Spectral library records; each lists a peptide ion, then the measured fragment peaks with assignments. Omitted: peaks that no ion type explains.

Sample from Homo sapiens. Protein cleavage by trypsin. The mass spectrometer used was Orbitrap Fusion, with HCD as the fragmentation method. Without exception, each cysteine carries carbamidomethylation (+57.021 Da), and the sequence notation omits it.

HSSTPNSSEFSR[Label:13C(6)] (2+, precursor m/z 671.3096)
```
181.138:168 <y1>
197.104:93 <a2>
207.088:66 <b2-H2O>
225.098:644 <b2>
395.165:174 <b4-H2O>
413.174:190 <b4>
415.238:91 <y3>
465.229:77 <y8++>
572.242:179 <b11-H2O++>
631.313:118 <y5>
662.304:693 <precursor-H2O++>
929.443:970 <y8>
1030.484:241 <y9>
1099.503:104 <y10-H2O>
1117.524:999 <y10>
1186.545:94 <y11-H2O>
1204.556:898 <y11>
```
How sure: 0.99

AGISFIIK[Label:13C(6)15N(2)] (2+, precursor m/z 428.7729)
```
120.081:105 <Imm-F>
129.066:132 <b2>
137.116:142 <y1-H2O>
143.118:220 <int(GI-CO)>
155.127:321 <y1>
171.112:32 <int(GI)>
173.128:43 <int(IS-CO)>
199.181:77 <int(II-CO)>
201.124:58 <int(IS)>
207.112:233 <int(SF-CO)>
227.175:22 <int(II)>
233.165:95 <int(FI-CO)>
235.108:342 <int(SF)>
240.134:45 <int(GIS-H2O)>
242.150:29 <b3>
250.201:49 <y2-H2O>
258.145:72 <int(GIS)>
261.160:75 <int(FI)>
268.211:532 <y2>
311.170:15 <b4-H2O>
329.182:17 <b4>
330.181:175 <int(ISF-H2O)>
348.192:596 <int(ISF)>
381.296:198 <y3>
405.213:133 <int(GISF)>
458.240:25 <b5-H2O>
461.276:126 <int(ISFI)>
476.253:15 <b5>
528.364:203 <y4>
615.396:999 <y5>
728.483:151 <y6>
785.500:330 <y7>
```
How sure: 0.99